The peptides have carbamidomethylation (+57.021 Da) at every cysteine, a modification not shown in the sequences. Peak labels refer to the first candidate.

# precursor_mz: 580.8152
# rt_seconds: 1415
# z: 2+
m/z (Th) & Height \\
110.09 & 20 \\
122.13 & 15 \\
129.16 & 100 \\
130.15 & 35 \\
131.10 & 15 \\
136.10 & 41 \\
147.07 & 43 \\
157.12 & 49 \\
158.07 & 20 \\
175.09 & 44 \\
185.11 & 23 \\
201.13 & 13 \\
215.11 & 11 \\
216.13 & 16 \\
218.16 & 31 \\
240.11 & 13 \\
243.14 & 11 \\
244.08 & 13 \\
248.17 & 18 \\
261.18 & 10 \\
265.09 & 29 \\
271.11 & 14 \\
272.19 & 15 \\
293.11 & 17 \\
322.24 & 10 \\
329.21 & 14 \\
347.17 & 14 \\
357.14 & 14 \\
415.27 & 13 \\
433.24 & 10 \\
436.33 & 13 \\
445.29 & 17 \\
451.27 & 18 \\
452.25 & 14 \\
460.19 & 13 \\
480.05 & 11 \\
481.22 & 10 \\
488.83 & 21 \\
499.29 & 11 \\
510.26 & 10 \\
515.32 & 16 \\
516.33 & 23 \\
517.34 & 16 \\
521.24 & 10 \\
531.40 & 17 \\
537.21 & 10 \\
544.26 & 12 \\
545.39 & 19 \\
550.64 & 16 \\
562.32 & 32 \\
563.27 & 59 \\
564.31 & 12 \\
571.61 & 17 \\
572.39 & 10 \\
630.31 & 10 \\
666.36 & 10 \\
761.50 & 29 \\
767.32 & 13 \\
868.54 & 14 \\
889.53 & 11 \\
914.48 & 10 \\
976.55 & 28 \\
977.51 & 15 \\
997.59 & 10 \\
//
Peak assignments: y(1) (147.07), y(2) (218.16), y(3) (347.17), y(4) (460.19), y(5) (531.40), y(7) (761.50), y(8) (889.53), y(8)^2+ (445.29), y(9) (976.55), y(9)^2+ (488.83), y(10)^2+ (545.39), b(2) (185.11), b(3) (272.19), b(5) (515.32), b(6) (630.31), y(1)-H2O (129.16), y(2)-NH3 (201.13), y(3)-H2O (329.21), b(10)-NH3 (997.59), a(2) (157.12), a(3) (244.08), y(9) isotope (977.51)
Candidate peptides:
1) ALSKDDAIEAK: 0.99
PTMs: none | Molecular formula: C49H85N13O19 | Calculated monoisotopic mass: 1159.6085 Da | Error: +6.4 ppm | Matched intensity: 42% | Backbone bonds with an ion: 10 of 10 | Precursor neutral mass: 1159.616 Da

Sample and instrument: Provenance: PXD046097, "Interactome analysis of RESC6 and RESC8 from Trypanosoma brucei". Source species: Trypanosoma brucei. The study asks how the organizer protein RESC14 shapes protein interactions within the RNA editing substrate binding complex in Trypanosoma brucei mitochondria. RESC6 and RESC8 were TurboID-tagged in a RESC14 RNAi background, biotinylated mitochondrial proteins were pulled down with streptavidin, and the parental 29-13 cells served as the negative control. Digestion enzyme: trypsin. Data were collected with HCD fragmentation on Orbitrap Fusion Lumos. Low-resolution MS/MS; allow 0.5 m/z on fragment masses.